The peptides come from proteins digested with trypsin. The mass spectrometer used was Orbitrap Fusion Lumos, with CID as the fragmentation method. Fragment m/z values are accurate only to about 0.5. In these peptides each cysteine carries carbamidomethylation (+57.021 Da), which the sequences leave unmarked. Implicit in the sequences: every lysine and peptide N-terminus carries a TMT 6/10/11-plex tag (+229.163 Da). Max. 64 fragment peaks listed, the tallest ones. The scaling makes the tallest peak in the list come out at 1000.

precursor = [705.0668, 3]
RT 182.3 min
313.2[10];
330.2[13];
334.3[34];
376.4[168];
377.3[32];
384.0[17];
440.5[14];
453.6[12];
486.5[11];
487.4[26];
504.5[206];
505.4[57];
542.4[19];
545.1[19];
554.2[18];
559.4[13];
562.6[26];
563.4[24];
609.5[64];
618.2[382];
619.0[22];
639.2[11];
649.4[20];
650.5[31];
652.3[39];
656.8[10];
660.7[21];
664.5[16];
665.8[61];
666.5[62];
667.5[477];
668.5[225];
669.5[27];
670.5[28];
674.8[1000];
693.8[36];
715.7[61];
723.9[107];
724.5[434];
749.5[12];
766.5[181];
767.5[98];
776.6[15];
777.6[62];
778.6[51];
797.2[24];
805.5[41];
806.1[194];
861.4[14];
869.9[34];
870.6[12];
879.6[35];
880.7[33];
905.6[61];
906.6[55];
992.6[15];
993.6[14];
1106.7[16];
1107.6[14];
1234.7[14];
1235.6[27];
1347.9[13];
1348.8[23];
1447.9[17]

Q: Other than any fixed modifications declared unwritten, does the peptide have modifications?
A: No modification to report.

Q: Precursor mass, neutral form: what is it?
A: 2112.179 Da, obtained as 3 × (m/z − 1.00728).

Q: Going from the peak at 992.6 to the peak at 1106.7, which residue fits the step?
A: The step is 114.1; asparagine (N) has residue mass 114.0 and matches it.

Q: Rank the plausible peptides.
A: WFTIQSNQLVYQK (0.99)

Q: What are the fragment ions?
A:
b9 2+	674.8
y3	667.5
b8 2+	618.2
y3 isotope	668.5
y2 or y6 2+	504.5
y4	766.5
y1	376.4
b10 2+	723.9
y4 isotope	767.5
b4	777.6
b5	905.6
b11 2+	805.5
y5	879.6
y3 2+	334.3
y1 isotope	377.3
y3-NH3	650.5
y2-NH3	487.4
b2	563.4
y3-H2O	649.4
b3	664.5
b7	1106.7
b6	992.6
b8	1234.7
b7 isotope	1107.6

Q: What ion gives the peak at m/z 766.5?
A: At m/z 766.5 the ion is y4, which denotes the last 4 residues (VYQK), charge 1+.

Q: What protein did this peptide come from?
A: Arf-GAP with coiled-coil, ANK repeat and PH domain-containing protein 1 (ACAP1, Q15027), residues 287 to 299.

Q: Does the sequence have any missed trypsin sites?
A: No missed cleavages.

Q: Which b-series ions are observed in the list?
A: b2, b3, b4, b5, b6, b7, b8, b9, b10 and b11.